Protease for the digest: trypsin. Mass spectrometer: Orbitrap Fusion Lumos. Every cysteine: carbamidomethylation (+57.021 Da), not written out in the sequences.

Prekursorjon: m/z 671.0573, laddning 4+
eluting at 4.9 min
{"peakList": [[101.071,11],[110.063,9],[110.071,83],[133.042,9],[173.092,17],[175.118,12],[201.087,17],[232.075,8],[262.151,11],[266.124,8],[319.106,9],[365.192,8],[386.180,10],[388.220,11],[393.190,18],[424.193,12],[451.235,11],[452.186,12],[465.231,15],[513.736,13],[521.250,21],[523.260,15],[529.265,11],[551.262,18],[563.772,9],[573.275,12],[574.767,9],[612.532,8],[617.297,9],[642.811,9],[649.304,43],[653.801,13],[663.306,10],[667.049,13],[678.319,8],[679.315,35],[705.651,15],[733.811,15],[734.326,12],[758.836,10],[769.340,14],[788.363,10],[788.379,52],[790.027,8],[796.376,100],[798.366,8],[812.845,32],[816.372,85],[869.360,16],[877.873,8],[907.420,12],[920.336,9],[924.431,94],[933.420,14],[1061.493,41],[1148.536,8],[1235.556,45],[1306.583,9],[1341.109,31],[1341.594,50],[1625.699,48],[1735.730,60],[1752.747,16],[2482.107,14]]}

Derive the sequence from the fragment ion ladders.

Converting the precursor at m/z 671.0573 (4+) to neutral mass gives 2680.200 Da.

y-ion ladder, read starting at the C-terminus, from H2O plus a proton (19.018):
y1 175.118: +156.100 = R
y2 262.151: +87.033 = S
y3 393.190: +131.039 = M
y4 521.250: +128.060 = Q
y5 649.304: +128.054 = Q
y6 796.376: +147.072 = F
y7 924.431: +128.055 = Q
y8 1061.493: +137.062 = H
y9 1148.536: +87.043 = S
y10 1235.556: +87.020 = S
y11 1306.583: +71.027 = A
y? 1752.747: +446.164 = an unread stretch
Delta mass, final y ion to intact peptide (MH+): 928.46 = an unread stretch

b ions: N-terminus first, starting mass one proton (1.007):
b2 201.087: +200.080 = maybe A + E; order not shown
b4 452.186: +251.099 = maybe H + N; order not shown
b5 551.262: +99.076 = V
b6 679.315: +128.053 = Q
b7 816.372: +137.057 = H

Between the cleavages of b 816.372 and y 1752.747, by the precursor mass: 113.10 = L/I

That gives [gap 200.080][gap 251.099]VQHL[gap 446.164]ASSHQFQQMSR; these steps do not settle the rest. Mass does not tell L from I, so L stands for either.

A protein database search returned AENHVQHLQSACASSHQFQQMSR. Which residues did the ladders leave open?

- AE: calculated 200.080, observed 200.080
- NH: calculated 251.102, observed 251.099
- QSAC(+57.02): calculated 446.158, observed 446.164
Peptide mass: 2680.198 Da (calculated).

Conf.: 99%
Peak labels: 101.071 -> Q immonium, 110.071 -> H immonium, 133.042 -> C(cam) immonium, 173.092 -> a2, 175.118 -> y1, 201.087 -> b2, 232.075 -> internal AC, 262.151 -> y2, 266.124 -> internal QH, 319.106 -> internal SAC, 365.192 -> internal HVQ, 393.190 -> y3, 424.193 -> a4, 452.186 -> b4, 465.231 -> b8^2+, 521.250 -> y4, 523.260 -> a5, 529.265 -> b9^2+, 551.262 -> b5, 563.772 -> b10-H2O^2+, 574.767 -> y9^2+, 649.304 -> y5, 653.801 -> y11^2+, 679.315 -> b6, 733.811 -> y12^2+, 758.836 -> b14-NH3^2+, 769.340 -> y13^2+, 788.379 -> a7, 796.376 -> y6, 798.366 -> b7-H2O, 812.845 -> y14^2+, 816.372 -> b7, 907.420 -> y7-NH3, 924.431 -> y7, 933.420 -> y16^2+, 1061.493 -> y8, 1148.536 -> y9, 1235.556 -> y10, 1306.583 -> y11, 1341.109 -> p^2+, 1735.730 -> y15-NH3, 1752.747 -> y15